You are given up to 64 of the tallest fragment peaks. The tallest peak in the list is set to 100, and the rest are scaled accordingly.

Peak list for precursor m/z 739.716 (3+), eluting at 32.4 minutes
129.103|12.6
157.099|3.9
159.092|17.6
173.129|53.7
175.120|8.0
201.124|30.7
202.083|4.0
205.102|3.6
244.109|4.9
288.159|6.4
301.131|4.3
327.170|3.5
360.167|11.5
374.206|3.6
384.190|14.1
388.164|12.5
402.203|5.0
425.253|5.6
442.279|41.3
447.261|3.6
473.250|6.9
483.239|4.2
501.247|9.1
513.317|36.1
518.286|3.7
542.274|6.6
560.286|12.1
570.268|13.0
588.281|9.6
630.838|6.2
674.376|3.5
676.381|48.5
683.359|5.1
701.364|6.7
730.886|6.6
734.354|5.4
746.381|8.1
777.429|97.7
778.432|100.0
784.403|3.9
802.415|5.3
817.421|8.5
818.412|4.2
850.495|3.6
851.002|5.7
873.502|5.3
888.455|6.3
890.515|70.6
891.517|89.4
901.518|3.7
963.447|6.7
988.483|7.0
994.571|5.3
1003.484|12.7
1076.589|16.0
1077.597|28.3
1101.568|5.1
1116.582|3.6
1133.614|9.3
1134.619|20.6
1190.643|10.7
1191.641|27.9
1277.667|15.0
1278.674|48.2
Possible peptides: {"TMQEKLAGELLDAANNAGGSVK": "90%"}
Theoretical neutral mass: 2216.1107 Da | Share of listed intensity explained: 8% | Backbone bonds with an ion: 8 of 21 | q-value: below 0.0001 | Species: Acididesulfobacillus acetoxydans
Assignments:
m/z 447.26: y5
m/z 746.38: y8 +NNA
m/z 817.42: y9 +A
m/z 888.46: y10 +A
m/z 1003.48: y11 +D
m/z 1116.58: y12 +L
m/z 802.42: b7
m/z 988.48: b9 +GE
m/z 1101.57: b10 +L
m/z 129.10: y1-H2O
m/z 784.40: b7-H2O
m/z 542.27: b10-H2O++
m/z 205.10: a2
Further peaks fit a co-eluting peptide: SLSGGWLTYAPVAR (2+), giving y1 175.12, b2 201.12, b3 288.16, b5 402.20, y4 442.28, y5 513.32, b6 588.28, y6 676.38, b7 701.36, y7 777.43, y8 890.52, y9 1076.59, y10 1133.61, y11 1190.64, y12 1277.67

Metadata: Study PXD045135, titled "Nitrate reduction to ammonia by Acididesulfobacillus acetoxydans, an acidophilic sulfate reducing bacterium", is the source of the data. Derived from Acididesulfobacillus acetoxydans. Sample details: strain: DSM 29876; material: cells; medium: anoxic basal medium with glycerol and yeast extract; time: mid-exponential phase; treatment: sulfate as electron acceptor (20 mM sulfate). The digesting enzyme was trypsin. Instrument = Orbitrap Exploris 480; fragmentation = HCD.